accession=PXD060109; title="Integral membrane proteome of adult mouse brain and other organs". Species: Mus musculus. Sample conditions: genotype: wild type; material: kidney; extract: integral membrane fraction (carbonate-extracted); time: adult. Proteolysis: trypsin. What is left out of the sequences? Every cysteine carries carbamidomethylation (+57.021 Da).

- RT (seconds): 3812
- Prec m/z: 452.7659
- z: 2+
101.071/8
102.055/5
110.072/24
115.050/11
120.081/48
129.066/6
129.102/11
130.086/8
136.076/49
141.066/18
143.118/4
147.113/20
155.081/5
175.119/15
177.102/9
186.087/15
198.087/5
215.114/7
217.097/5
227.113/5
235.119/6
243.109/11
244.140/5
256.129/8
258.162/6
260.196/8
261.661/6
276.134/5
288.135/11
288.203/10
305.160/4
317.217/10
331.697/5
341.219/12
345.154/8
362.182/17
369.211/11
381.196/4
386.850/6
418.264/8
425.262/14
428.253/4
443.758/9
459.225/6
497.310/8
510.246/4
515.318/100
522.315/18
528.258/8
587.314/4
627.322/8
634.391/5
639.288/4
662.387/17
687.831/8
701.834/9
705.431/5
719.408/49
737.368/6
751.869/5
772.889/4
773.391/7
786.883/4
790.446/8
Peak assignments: y1 +K 147.113, y2 +I 260.196, y5 +FQV 634.391, y6 +A 705.431, y1-H2O 129.102, y1-NH3 130.086, b5-H2O 528.258, b6-H2O 627.322, a1 101.071, precursor-H2O 2+ 443.758, immonium F 120.081
Interpretation: QAAFQVIK (95%)
Modified residues: none
Elemental formula: C42H69N11O11
Matched intensity: 18%
Bonds covered: 4 of 7
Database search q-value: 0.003
Organism: Mus musculus
Precursor neutral mass: 903.517 Da
Stretches of unproven order: Q1-A2, F4-V6
Further peaks fit a co-eluting peptide: SRHEEHERPPFVAYPHLR (5+), giving y1 175.119, b2 244.140, y2 288.203, y3 425.262, b4 510.246, y4 522.315, b5 639.288